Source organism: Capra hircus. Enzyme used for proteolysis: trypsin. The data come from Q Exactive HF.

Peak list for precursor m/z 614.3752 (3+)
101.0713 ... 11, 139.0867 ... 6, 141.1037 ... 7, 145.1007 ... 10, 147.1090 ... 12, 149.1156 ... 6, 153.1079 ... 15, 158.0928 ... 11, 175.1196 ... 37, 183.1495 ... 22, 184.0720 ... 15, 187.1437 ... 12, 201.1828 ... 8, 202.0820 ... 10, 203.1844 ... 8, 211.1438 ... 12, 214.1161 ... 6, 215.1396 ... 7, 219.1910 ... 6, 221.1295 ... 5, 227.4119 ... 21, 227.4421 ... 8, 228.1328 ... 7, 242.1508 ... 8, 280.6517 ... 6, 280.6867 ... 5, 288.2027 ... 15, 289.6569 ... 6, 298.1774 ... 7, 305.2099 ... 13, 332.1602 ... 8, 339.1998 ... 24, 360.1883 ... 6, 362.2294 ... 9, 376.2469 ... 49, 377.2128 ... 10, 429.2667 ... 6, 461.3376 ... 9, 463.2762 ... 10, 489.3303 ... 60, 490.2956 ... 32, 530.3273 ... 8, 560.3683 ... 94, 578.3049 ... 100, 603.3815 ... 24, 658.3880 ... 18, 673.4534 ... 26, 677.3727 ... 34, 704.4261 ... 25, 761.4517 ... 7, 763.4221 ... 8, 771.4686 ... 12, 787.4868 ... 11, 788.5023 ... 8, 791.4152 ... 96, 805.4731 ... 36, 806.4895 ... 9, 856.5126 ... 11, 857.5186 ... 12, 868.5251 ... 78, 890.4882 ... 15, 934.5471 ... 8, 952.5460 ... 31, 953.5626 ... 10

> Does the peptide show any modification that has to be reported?
Yes, it is modified: an iTRAQ 8-plex tag on the N-terminus.

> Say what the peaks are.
{"175.1196": "y1+", "288.2027": "y2+", "530.3273": "y4+", "658.3880": "y5+", "771.4686": "y6+", "868.5251": "y7+", "376.2469": "b1+", "489.3303": "b2+", "560.3683": "b3+", "673.4534": "b4+", "787.4868": "b5+", "158.0928": "y1-NH3+", "856.5126": "b6-H2O+", "461.3376": "a2+", "339.1998": "PLQ internal", "101.0713": "imm(Q)", "305.2099": "whole tag"}

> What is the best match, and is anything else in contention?
(itraq8)-ALALNSVPLQLELR
Estimated probability: 99%
Also possible: none close
Likely interfering peptide: (itraq8)-GTDVNVFTTILTTR [z=3] - y3+ 377.2128, b2+ 463.2762, y4+ 490.2956, b3+ 578.3049, y5+ 603.3815, b4+ 677.3727, y6+ 704.4261, b5+ 791.4152, y7+ 805.4731, b6+ 890.4882, y8+ 952.5460